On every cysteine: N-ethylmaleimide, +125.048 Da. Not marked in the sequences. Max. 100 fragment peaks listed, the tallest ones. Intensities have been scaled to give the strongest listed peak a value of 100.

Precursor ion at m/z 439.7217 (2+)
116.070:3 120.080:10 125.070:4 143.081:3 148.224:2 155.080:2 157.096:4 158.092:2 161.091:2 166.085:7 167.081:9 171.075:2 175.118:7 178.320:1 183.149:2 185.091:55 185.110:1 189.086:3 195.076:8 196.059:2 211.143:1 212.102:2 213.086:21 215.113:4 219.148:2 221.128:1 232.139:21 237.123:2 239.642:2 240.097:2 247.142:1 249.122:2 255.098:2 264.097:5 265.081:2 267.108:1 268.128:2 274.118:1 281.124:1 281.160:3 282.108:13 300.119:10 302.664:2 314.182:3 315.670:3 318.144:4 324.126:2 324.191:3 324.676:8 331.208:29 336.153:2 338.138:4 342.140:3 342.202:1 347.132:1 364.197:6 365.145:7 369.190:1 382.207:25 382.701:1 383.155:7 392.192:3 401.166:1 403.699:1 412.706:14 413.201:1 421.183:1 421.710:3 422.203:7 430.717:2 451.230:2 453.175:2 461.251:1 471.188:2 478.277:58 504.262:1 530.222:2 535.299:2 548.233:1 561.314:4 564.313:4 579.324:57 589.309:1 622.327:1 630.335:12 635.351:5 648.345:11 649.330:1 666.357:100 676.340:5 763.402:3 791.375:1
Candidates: {"DPSTFVGR": 0.99}
Calculated monoisotopic mass: 877.4294 Da
Precursor error: -0.6 ppm
Backbone bonds with an ion: 7 of 7
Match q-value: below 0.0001
Observed mass: 877.429 Da
Peptide ends: one end was not made by the enzyme
Residues whose order the peaks leave open: none
Peaks accounted for:
666.357: y6
478.277: y4
579.324: y5
185.091: a2
331.208: y3
382.207: y7²⁺
232.139: y2
213.086: b2
282.108: b3-H2O
648.345: y6-H2O
300.119: b3
120.080: imm. F
195.076: b2-H2O
324.676: y6-H2O²⁺
383.155: b4-H2O
175.118: y1
561.314: y5-H2O
215.113: y2-NH3
157.096: internal-VG
318.144: internal-STF-H2O
281.160: y5-H2O²⁺
314.182: y3-NH3
189.086: internal-ST
763.402: y7
239.642: y4²⁺
158.092: y1-NH3
249.122: internal-TF
430.717: parent-H2O²⁺
219.148: internal-FV-CO
161.091: internal-ST-CO
171.075: internal-ST-H2O
336.153: internal-STF
530.222: b5-H2O
461.251: y4-NH3
221.128: internal-TF-CO
548.233: b5
649.330: y6-NH3
401.166: b4
247.142: internal-FV

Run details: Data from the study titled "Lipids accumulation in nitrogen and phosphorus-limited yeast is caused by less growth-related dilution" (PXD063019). The study's record names Yarrowia lipolytica and Rhodotorula toruloides. Conditions of this sample: strain: IFO0880; material: cells; method: label-free data-dependent acquisition, Orbitrap Fusion Lumos. The digestion used trypsin. The experiment used HCD for fragmentation.